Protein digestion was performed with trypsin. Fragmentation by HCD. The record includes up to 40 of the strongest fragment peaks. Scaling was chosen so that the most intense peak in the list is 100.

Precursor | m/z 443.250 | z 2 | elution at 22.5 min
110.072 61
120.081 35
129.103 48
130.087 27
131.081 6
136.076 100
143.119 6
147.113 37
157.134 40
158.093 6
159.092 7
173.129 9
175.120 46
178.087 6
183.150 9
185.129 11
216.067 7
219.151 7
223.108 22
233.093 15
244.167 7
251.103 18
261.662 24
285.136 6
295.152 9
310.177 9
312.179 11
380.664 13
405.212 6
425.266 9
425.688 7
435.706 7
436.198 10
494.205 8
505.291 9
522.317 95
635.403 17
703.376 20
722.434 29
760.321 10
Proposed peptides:
#1 YSLPIHR, 0.99
PTMs: none; Calculated monoisotopic mass: 884.4868 Da; Intensity explained: 57%; Order taken from the database: none
Explained peaks: 110.072 is Imm-H; 136.076 is Imm-Y; 158.093 is y1-17; 175.120 is y1; 223.108 is a2; 233.093 is b2-18; 251.103 is b2; 261.662 is y4^2; 295.152 is y2-17; 312.179 is y2; 425.266 is y3; 505.291 is y4-17; 522.317 is y4; 635.403 is y5; 722.434 is y6